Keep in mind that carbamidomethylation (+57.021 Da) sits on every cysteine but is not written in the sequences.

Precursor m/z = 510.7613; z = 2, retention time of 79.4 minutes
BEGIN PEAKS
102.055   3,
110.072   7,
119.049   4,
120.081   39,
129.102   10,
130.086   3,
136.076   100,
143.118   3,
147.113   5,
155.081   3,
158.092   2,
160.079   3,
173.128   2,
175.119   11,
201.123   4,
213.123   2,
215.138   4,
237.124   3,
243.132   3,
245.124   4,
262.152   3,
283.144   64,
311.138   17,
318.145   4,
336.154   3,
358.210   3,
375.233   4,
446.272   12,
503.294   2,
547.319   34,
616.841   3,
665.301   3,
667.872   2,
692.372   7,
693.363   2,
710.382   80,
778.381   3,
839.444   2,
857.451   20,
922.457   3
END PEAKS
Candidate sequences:
1. YFYTALSR [very high]
Formula: C49H69N11O13
Calculated mass: 1019.5076 Da
Precursor mass error: +0.4 ppm
Explained intensity: 85%
Cleavages seen: 7 of 7
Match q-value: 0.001
Measured neutral mass: 1019.508 Da
Annotation: y1 175.12; y2 262.15; y3 375.23; y4 446.27; y5 547.32; y6 710.38; y7 857.45; b2 311.14; y1-NH3 158.09; y2-NH3 245.12; y3-NH3 358.21; y6-H2O 692.37; y7-H2O 839.44; a2 283.14; int LS-CO 173.13; int LS 201.12; int YTA-H2O 318.15; int YTA 336.15; imm. F 120.08; imm. Y 136.08

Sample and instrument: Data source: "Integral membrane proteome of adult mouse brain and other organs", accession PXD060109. Sample from Mus musculus. Recorded for this sample: genotype: wild type; material: intestine; extract: integral membrane fraction (carbonate-extracted); time: adult. Peptides were generated by digestion with trypsin.